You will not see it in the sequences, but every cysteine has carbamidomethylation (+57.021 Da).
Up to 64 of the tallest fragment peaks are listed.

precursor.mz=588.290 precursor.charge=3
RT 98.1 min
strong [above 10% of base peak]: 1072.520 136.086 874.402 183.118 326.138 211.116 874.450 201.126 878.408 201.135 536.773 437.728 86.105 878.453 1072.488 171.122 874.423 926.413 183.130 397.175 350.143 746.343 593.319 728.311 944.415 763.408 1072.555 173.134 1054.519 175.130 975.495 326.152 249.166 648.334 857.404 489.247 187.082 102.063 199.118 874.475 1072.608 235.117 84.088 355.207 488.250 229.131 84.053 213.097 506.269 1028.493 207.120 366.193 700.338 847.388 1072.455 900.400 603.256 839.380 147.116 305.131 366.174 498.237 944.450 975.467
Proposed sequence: EVDAYIPTPERDTEK
Chance of being right: 80%
Fragment assignments:
201.126: a2
326.138: b3-H2O
397.175: b4-H2O
536.773: y9^2
593.319: y10^2
648.334: y5
857.404: y7-NH3
874.423: y7
975.467: y8
1054.519: y9-H2O
1072.520: y9

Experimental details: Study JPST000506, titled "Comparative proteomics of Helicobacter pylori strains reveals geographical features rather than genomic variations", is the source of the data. Experimental condition: organism: Helicobacter pylori. The peptides result from digestion with trypsin.